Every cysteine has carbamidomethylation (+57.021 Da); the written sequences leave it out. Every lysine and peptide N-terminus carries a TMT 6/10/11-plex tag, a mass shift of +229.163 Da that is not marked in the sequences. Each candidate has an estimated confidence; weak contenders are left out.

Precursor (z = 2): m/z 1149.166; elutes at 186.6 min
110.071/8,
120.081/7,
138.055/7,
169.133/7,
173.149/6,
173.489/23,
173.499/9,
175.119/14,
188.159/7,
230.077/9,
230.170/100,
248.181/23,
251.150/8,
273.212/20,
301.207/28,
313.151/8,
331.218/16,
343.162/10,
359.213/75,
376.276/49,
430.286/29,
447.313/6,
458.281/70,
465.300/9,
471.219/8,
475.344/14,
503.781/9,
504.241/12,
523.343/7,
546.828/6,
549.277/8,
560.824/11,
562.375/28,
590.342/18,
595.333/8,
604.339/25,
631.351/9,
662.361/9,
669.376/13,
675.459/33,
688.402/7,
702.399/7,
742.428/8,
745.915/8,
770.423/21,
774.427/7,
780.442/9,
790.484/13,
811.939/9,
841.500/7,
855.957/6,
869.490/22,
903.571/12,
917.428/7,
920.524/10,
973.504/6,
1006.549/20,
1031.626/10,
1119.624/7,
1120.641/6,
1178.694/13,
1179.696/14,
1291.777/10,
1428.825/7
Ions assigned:
cleaved tag	230.170
b1	359.213
b2	458.281
y1	376.276
y4	675.459
a2	430.286
y3	562.375
b6	869.490
b5	770.423
b7	1006.549
a1	331.218
y2	475.344
y8 isotope	1179.696
y8	1178.694
y5	790.484
b4	669.376
internal FQLD	504.241
y6	903.571
y7	1031.626
y9	1291.777
y14^2+	920.524
b12^2+	811.939
internal PNTVHL	662.361
internal HL	251.150
internal PNT	313.151
a5	742.428
Imm-H	110.071
b11-NH3^2+	745.915
internal PNTVH	549.277
Imm-F	120.081
a6	841.500
y10	1428.825
b8	1119.624
ID: EVPNTVHLFQLDISVK
Chance of being right: 99%
Modifications: only the fixed ones
Molecular formula: C100[13C]8H175N23[15N]2O29
Monoisotopic mass: 2296.3197 Da
Bonds covered: 14 of 15
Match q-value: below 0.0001
Measured neutral mass: 2296.317 Da

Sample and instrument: The sample comes from Sus scrofa domesticus. Recorded for this sample: strain: Large White; material: myocardial tissue. The digest was prepared with trypsin. Data were collected with HCD fragmentation on Orbitrap Fusion.